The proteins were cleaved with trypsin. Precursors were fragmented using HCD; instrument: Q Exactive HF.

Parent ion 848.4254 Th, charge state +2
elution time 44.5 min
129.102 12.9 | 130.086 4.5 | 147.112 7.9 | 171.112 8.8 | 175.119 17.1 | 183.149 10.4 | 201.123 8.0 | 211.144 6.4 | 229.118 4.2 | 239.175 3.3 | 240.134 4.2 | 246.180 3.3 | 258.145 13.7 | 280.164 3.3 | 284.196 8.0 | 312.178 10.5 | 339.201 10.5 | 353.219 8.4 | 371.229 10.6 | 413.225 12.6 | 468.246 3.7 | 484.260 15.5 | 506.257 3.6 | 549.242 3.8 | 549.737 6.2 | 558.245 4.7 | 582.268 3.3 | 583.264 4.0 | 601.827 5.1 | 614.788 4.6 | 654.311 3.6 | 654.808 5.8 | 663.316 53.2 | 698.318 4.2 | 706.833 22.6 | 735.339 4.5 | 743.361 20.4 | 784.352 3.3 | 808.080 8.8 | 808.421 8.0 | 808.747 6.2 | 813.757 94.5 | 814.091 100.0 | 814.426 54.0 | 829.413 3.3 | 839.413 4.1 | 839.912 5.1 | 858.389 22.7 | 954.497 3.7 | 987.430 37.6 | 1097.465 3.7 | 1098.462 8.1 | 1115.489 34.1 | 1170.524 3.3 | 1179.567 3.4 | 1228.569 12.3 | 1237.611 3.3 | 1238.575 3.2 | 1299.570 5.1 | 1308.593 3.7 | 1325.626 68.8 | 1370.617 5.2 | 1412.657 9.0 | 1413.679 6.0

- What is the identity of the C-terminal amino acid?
  R (arginine).

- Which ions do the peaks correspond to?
  m/z 175.119: y(1)
m/z 312.178: y(2)
m/z 413.225: y(3)
m/z 484.260: y(4)
m/z 743.361: y(6)
m/z 858.389: y(7)
m/z 987.430: y(8)
m/z 1115.489: y(9)
m/z 558.245: y(9)^2+
m/z 1228.569: y(10)
m/z 614.788: y(10)^2+
m/z 1325.626: y(11)
m/z 663.316: y(11)^2+
m/z 1412.657: y(12)
m/z 706.833: y(12)^2+
m/z 171.112: b(2)
m/z 284.196: b(3)
m/z 371.229: b(4)
m/z 1098.462: y(9)-NH3
m/z 549.242: y(9)-H2O^2+
m/z 549.737: y(9)-NH3^2+
m/z 1308.593: y(11)-NH3
m/z 654.311: y(11)-H2O^2+
m/z 654.808: y(11)-NH3^2+
m/z 698.318: y(12)-NH3^2+
m/z 353.219: b(4)-H2O
m/z 839.912: precursor-NH3^2+
m/z 183.149: int PL-CO
m/z 201.123: int LS
m/z 211.144: int PL
m/z 240.134: int GLS-H2O
m/z 258.145: int GLS
m/z 339.201: int PLQ
m/z 468.246: int PLQE

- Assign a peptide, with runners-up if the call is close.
  LGLSPLQEDC[Carbamidomethyl]VATHR, probability 99%

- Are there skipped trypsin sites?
  Zero.

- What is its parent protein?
  Hexokinase-2 (Hk2, O08528), residues 359 to 373.